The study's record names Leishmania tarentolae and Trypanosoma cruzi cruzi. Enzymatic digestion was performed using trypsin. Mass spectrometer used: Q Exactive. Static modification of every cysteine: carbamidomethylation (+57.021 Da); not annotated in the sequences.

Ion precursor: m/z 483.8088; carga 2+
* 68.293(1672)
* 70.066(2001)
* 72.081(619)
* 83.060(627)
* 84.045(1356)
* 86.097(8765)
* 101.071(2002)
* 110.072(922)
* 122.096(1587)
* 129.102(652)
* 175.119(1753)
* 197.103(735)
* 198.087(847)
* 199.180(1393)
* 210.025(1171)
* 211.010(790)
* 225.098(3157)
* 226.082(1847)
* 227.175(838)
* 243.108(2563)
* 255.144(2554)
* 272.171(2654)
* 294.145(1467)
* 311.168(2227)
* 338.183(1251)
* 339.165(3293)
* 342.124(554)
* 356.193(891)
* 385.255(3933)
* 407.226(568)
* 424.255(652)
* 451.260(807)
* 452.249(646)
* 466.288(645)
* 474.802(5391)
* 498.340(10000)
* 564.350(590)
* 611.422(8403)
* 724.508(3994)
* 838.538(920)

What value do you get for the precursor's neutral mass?
Multiplying (m/z − 1.00728) by 2 gives a neutral mass of 965.603 Da.

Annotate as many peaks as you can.
* 175.119 = y1
* 272.171 = y2
* 385.255 = y3
* 498.340 = y4
* 611.422 = y5
* 724.508 = y6
* 243.108 = b2
* 356.193 = b3
* 255.144 = y2-NH3
* 225.098 = b2-H2O
* 226.082 = b2-NH3
* 338.183 = b3-H2O
* 339.165 = b3-NH3
* 451.260 = b4-H2O
* 452.249 = b4-NH3
* 564.350 = b5-H2O
* 101.071 = a1
* 474.802 = precursor-H2O 2+
* 199.180 = IL-CO internal
* 227.175 = IL internal
* 70.066 = imm(P)
* 84.045 = imm(Q-NH3)
* 86.097 = imm(L/I)

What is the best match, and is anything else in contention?
* QNILLLPR [0.99]

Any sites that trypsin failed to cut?
The peptide contains none.